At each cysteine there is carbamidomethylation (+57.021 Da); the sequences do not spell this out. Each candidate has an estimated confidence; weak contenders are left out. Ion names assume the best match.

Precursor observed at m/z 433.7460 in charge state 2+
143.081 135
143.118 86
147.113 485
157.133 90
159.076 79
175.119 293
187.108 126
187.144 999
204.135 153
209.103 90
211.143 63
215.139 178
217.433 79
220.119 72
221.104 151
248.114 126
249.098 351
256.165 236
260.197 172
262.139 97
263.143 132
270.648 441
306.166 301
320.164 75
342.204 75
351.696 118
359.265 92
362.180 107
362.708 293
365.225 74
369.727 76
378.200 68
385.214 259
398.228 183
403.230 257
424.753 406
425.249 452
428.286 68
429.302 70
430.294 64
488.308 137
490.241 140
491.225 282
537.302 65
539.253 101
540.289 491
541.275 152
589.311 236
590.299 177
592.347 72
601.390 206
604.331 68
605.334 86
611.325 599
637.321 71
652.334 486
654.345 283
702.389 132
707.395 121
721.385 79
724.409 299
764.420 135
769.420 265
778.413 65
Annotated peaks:
ion	m/z
b2	143.081
y1	175.119
b3	256.165
y4++	270.648
y5++	306.166
y6++	362.708
y7++	398.228
y3	403.230
y4	540.289
y5	611.325
y6	724.409
y7-NH3	778.413
Interpretation: AALAHLDR [near certain]
Monoisotopic mass: 865.4770 Da; Share of listed intensity explained: 29%; Bonds covered: 6 of 7; Specificity: one end was not made by the enzyme; Stretches of unproven order: L6-D7

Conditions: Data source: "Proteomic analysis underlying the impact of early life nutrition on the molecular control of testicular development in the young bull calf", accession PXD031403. The specimen is from Bos taurus. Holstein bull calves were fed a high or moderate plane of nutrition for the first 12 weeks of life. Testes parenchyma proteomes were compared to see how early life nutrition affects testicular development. Peptides were produced with trypsin as the protease. Precursors were fragmented using HCD; instrument: Q Exactive.